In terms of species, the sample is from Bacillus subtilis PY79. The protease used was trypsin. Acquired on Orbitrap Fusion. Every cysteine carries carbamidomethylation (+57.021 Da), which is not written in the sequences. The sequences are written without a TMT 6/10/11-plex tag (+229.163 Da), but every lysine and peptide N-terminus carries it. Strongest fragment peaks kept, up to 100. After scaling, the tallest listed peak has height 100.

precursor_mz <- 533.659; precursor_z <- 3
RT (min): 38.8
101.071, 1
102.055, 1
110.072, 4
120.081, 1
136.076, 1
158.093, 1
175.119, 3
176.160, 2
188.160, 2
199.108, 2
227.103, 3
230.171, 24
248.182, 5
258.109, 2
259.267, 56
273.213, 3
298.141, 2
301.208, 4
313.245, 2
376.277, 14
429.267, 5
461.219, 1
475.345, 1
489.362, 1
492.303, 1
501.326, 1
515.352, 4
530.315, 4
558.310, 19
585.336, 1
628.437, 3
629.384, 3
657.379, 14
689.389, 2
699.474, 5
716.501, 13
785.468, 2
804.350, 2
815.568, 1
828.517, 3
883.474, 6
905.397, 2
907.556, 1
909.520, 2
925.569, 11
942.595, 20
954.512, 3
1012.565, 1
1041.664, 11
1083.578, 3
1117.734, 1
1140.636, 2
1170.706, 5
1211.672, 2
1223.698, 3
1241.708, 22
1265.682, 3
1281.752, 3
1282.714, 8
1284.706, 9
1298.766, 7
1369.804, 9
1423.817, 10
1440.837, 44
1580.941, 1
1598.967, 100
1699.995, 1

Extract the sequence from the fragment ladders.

For precursor m/z 533.659 and charge 3+: neutral mass 1597.955 Da.

y series read C-terminus first; origin at water plus a proton (19.018):
y1 376.277: +357.259 = K(+229.16)
y 716.501: +340.224 = a gap, not read here
y 942.595: +226.094 = a gap (could be E + P, in either order)
y 1041.664: +99.069 = V
y 1170.706: +129.042 = E
y 1298.766: +128.060 = Q
Between the last y ion and the whole peptide (MH+): 300.20 = A with the terminal +229.16

Take a proton (1.007) as the start and read the b series from the N-terminus:
b1 301.208: +300.201 = A with the terminal +229.16
b2 429.267: +128.059 = Q
b3 558.310: +129.043 = E
b4 657.379: +99.069 = V
b6 883.474: +226.095 = a gap (could be E + P, in either order)
b7 954.512: +71.038 = A
b9 1223.698: +269.186 = a gap (could be L/I + R, in either order)
Taking water and the last b ion from MH+ leaves 357.25 = K(+229.16)

The steps fix AQEV<gap 226.095>A<gap 269.186>K, where a mass stands for residues that they leave open.

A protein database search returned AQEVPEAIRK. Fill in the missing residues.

226.095: PE, 226.095 by calculation
269.186: IR, 269.185 by calculation
The whole peptide comes to 1597.956 Da, against 1597.955 measured.

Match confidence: very high, 99%
Fragment ions: 101.07: imm Q, 102.06: imm E, 230.17: cleaved tag, 273.21: a1+, 298.14: int PEA, 301.21: b1+, 376.28: y1+, 429.27: b2+, 515.35: y2-NH3+, 530.32: a3+, 558.31: b3+, 628.44: y3-NH3+, 629.38: a4+, 657.38: b4+, 699.47: y4-NH3+, 716.50: y4+, 828.52: y5-NH3+, 883.47: b6+, 925.57: y6-NH3+, 942.60: y6+, 954.51: b7+, 1041.66: y7+, 1170.71: y8+, 1223.70: b9+, 1298.77: y9+, 1598.97: precursor+